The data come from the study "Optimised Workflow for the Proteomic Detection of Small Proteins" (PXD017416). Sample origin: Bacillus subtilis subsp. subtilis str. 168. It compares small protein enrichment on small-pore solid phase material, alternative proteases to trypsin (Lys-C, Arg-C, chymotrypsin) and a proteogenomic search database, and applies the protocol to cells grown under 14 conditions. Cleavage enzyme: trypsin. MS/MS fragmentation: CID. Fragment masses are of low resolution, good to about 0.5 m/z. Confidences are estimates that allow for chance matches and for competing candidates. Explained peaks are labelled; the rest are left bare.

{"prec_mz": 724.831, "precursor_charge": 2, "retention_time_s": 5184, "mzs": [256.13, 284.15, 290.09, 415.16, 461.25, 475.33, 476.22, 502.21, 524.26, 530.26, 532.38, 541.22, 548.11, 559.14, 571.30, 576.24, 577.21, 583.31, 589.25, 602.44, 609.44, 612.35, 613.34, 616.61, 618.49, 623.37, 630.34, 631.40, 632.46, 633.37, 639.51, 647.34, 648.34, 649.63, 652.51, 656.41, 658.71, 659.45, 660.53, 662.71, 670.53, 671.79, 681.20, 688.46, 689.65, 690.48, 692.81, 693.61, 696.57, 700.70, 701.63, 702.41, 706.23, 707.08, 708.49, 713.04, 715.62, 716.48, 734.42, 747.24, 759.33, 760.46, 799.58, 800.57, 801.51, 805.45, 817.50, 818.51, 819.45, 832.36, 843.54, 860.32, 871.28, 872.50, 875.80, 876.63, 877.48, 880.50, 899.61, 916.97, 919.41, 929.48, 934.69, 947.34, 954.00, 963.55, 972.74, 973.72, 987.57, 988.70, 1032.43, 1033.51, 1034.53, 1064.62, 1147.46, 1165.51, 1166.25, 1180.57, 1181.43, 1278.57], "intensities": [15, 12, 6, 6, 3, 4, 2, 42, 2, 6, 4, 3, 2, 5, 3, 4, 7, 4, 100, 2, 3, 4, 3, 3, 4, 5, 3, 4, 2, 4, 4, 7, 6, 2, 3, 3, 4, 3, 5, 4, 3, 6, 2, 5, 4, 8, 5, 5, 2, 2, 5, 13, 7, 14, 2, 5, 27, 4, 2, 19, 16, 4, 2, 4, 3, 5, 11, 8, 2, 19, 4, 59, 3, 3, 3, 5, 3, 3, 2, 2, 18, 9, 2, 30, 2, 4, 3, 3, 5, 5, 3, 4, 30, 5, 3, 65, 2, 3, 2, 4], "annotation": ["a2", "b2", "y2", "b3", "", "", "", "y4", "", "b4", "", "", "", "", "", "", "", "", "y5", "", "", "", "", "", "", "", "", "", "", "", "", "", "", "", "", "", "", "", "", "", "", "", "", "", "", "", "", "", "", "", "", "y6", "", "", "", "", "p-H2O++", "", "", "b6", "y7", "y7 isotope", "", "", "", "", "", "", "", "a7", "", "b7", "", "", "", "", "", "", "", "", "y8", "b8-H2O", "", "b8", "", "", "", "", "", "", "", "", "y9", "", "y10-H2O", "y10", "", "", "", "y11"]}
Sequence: [Carbamidomethyl]-ILMDC[Carbamidomethyl]GISPDDR
Confidence: 0.90
Theoretical neutral mass: 1447.6436 Da
Explained intensity: 62%
Stretches of unproven order: P9-D10, D11-R12